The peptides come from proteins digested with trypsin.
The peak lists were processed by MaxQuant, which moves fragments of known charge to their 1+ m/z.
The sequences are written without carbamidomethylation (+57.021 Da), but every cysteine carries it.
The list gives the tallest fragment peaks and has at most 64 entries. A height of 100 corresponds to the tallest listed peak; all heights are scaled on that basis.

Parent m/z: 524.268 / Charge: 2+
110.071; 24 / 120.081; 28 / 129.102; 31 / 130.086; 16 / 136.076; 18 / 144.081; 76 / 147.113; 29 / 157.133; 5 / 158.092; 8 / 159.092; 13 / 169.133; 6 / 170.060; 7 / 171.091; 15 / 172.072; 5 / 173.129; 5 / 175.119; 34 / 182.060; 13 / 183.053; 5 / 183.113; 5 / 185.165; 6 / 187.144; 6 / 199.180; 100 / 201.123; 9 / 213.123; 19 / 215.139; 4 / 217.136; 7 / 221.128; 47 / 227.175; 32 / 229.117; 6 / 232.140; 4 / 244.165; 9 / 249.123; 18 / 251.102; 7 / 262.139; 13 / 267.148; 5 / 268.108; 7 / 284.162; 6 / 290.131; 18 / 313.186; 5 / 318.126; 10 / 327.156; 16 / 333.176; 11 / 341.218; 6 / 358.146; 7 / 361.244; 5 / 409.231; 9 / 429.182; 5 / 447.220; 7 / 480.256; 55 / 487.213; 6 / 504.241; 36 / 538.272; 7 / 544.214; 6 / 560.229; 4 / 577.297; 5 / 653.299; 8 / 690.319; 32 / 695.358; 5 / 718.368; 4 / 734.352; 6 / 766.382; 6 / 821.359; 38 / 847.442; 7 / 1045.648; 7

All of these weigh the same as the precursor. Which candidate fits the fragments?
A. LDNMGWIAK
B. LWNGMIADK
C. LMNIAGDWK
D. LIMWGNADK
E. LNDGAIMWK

Candidate D.

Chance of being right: 0.99
Assigned peaks: 129.102: y1-H2O | 130.086: y1-NH3 | 147.113: y1 | 159.092: immonium W | 199.180: a2 | 227.175: b2 | 262.139: y2 | 333.176: y3 | 447.220: y4 | 487.213: y5-NH3 | 504.241: y5 | 690.319: y6 | 821.359: y7